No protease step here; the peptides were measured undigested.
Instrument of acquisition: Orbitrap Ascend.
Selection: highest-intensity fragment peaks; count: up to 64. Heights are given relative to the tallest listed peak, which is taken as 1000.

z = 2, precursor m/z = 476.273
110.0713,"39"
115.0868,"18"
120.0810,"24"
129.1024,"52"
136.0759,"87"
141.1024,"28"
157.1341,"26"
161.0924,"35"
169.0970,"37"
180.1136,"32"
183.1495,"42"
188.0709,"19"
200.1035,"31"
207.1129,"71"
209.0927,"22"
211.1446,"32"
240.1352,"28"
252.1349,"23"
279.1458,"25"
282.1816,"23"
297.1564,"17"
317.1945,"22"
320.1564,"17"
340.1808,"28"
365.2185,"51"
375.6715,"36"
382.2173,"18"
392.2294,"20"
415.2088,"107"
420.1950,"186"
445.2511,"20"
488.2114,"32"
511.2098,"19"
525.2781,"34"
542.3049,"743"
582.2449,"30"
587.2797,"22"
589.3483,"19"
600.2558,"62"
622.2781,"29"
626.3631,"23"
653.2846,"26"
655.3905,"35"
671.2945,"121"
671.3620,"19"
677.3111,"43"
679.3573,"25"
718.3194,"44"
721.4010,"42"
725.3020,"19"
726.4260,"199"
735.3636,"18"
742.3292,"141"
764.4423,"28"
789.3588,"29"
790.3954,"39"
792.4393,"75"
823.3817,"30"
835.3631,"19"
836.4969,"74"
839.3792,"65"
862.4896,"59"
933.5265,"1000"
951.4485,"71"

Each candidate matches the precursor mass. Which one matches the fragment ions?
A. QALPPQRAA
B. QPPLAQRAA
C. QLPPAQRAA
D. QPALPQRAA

Answer: D

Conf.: confident, 99%
Annotation: 161.0924 y2+ | 317.1945 y3+ | 445.2511 y4+ | 542.3049 y5+ | 655.3905 y6+ | 726.4260 y7+ | 297.1564 b3+ | 862.4896 b8+ | 525.2781 y5-NH3+ | 209.0927 b2-NH3+ | 279.1458 b3-H2O+ | 392.2294 b4-H2O+ | 382.2173 PQR internal
Likely also present: LPAAGMGHQA/2 at m/z 476.74, with 211.1446 b2+ | 282.1816 b3+ | 600.2558 y6+ | 671.2945 y7+ | 735.3636 b8+ | 742.3292 y8+ | 839.3792 y9+